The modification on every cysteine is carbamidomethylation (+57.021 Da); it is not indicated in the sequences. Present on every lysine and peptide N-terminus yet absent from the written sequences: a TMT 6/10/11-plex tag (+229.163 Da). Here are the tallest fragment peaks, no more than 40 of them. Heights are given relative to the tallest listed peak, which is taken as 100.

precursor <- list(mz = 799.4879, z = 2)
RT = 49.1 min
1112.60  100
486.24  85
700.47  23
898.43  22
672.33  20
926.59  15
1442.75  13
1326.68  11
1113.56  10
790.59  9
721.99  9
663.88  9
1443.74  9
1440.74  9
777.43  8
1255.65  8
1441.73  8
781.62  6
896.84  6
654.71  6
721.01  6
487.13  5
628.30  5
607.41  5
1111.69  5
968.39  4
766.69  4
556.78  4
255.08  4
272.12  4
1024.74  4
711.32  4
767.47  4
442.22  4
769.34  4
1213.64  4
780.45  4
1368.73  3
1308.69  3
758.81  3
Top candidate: LKPEADTLPR
Estimated confidence: high
Calculated monoisotopic mass: 1596.9605 Da; Error: +0.5 ppm; Precursor neutral mass: 1596.961 Da; Order taken from the database: P3-E4, A5-D6, P9-R10
Fragment annotation:
1112.60  100 "b6"
486.24  85 "y4"
700.47  23 "b2"
898.43  22 "y8"
672.33  20 "y6"
926.59  15 "b4"
1442.75  13 "unknown"
1326.68  11 "b8"
1113.56  10 "b6 iso1"
790.59  9 "precursor-H2O++"
721.99  9 "unknown"
663.88  9 "b8++"
1443.74  9 "unknown"
1440.74  9 "unknown"
777.43  8 "unknown"
1255.65  8 "y9"
1441.73  8 "unknown"
781.62  6 "unknown"
896.84  6 "unknown"
654.71  6 "unknown"
721.01  6 "unknown"
487.13  5 "y4 iso1"
628.30  5 "y9++"
607.41  5 "b7++"
1111.69  5 "unknown"
968.39  4 "unknown"
766.69  4 "unknown"
556.78  4 "b6++"
255.08  4 "y2-NH3"
272.12  4 "y2"
1024.74  4 "unknown"
711.32  4 "unknown"
767.47  4 "unknown"
442.22  4 "unknown"
769.34  4 "unknown"
1213.64  4 "b7"
780.45  4 "b3-NH3"
1368.73  3 "unknown"
1308.69  3 "b8-H2O"
758.81  3 "unknown"

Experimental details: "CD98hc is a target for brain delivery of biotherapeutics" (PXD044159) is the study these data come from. Material from Homo sapiens was analysed. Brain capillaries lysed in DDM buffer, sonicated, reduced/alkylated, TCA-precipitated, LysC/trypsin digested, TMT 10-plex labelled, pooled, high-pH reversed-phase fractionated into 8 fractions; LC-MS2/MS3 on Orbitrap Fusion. The proteins had been digested by trypsin. Measured on Orbitrap Fusion (CID). Fragments were measured at unit resolution, so match them within 0.5 m/z.